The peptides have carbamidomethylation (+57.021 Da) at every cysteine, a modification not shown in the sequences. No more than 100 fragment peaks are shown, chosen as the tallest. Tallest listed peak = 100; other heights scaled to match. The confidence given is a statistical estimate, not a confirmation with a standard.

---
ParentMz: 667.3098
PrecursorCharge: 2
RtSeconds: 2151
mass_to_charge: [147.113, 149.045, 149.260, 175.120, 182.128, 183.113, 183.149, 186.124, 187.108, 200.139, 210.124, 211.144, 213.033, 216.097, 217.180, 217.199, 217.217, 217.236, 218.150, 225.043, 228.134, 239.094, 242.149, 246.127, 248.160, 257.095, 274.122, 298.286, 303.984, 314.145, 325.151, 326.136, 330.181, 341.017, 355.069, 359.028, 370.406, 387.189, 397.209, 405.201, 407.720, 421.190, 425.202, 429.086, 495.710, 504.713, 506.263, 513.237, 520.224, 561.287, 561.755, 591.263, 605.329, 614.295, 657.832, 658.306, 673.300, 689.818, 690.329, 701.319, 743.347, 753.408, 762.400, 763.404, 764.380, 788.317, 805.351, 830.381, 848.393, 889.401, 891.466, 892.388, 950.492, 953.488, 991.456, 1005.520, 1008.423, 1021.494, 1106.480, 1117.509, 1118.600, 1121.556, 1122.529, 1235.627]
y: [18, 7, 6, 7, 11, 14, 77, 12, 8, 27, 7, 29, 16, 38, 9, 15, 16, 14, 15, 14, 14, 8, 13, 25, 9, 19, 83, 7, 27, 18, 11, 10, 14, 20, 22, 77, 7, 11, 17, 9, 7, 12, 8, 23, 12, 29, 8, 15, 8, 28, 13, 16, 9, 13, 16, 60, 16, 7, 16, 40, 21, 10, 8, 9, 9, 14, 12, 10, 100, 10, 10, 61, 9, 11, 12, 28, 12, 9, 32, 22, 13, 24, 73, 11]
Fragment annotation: 147.113 [y1 +K]; 405.201 [y3 +EE]; 520.224 [y4 +D]; 591.263 [y5 +A]; 690.329 [y6 +V]; 805.351 [y7 +D]; 892.388 [y8 +S]; 991.456 [y9 +V]; 1106.480 [y10 +D]; 228.134 [b2 +QV]; 743.347 [b7]; 387.189 [y3-18]; 673.300 [y6-17]; 210.124 [b2-18]; 325.151 [b3-18]; 326.136 [b3-17]; 425.202 [b4-17]; 200.139 [a2]; 658.306 [p-18^2+]
Likeliest peptide: QVDVSDVADEEK
Match confidence: 99%
Also possible: none in contention
Mods: none | Calculated mass: 1332.6045 Da | Mass error: +0.4 ppm | Matched intensity: 22% | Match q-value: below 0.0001 | Protein's organism: Bos taurus | Measured neutral mass: 1332.605 Da | Stretches of unproven order: Q1-V2

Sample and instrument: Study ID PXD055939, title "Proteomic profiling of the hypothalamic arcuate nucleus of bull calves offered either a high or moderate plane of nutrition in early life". Species sampled: Bos taurus. Experimental condition: material: hypothalamic arcuate nucleus. Enzyme: trypsin. Run on Q Exactive HF, fragmented with HCD.